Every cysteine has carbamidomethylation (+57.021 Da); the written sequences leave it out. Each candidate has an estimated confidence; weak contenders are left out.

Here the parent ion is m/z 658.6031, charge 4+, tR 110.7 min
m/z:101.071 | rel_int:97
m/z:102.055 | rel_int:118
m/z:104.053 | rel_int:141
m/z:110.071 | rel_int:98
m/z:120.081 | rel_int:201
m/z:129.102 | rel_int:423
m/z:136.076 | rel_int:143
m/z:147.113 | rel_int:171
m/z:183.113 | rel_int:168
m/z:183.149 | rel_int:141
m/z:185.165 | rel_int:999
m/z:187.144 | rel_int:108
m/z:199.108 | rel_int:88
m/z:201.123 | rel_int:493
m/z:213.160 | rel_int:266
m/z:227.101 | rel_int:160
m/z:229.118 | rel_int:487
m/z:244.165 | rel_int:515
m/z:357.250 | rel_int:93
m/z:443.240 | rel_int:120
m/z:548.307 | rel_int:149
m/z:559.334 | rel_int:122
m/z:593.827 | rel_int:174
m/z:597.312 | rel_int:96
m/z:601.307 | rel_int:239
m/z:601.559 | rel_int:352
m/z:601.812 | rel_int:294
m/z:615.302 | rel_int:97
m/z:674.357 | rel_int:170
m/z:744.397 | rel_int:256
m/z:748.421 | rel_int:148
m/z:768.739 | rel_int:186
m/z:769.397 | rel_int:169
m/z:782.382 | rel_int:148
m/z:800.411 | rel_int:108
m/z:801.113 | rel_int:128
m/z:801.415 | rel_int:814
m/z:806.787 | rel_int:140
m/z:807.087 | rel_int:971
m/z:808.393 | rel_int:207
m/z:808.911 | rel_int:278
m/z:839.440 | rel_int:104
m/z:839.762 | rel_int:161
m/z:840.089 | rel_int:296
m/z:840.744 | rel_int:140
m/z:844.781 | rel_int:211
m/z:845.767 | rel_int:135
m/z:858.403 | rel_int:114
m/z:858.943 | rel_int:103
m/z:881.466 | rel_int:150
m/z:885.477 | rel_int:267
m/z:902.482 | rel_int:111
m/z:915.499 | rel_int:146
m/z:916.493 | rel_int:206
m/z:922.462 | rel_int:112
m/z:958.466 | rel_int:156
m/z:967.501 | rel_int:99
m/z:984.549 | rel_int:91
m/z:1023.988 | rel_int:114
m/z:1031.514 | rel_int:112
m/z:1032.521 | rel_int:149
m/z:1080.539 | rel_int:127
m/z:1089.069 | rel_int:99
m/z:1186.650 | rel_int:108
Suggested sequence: VIN[Deamidated]DRFGIVEGLMTTVHSITATQK
Confidence: favoured
Next best: VINDR[Deamidated]FGIVEGLMTTVHSITATQK [outside chance]
Ion assignments, taking the likeliest candidate:
185.165: a2
807.087: y22^3
129.102: y1-H2O
601.812: b11^2+i
808.911: y15^2
885.477: y8
213.160: b2
744.397: y14^2
601.307: b11^2
844.781: y23^3
916.493: b8
120.081: Imm-F
768.739: y21^3
593.827: y11^2
147.113: y1
548.307: y5
748.421: y7
104.053: Imm-M
443.240: y8^2
102.055: Imm-E
800.411: y15-NH3^2
1186.650: y11
110.071: Imm-H
101.071: Imm-Q
984.549: y9

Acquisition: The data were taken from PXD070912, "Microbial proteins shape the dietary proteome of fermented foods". Enzyme used for proteolysis: trypsin. Measured on Orbitrap Exploris 480 (HCD).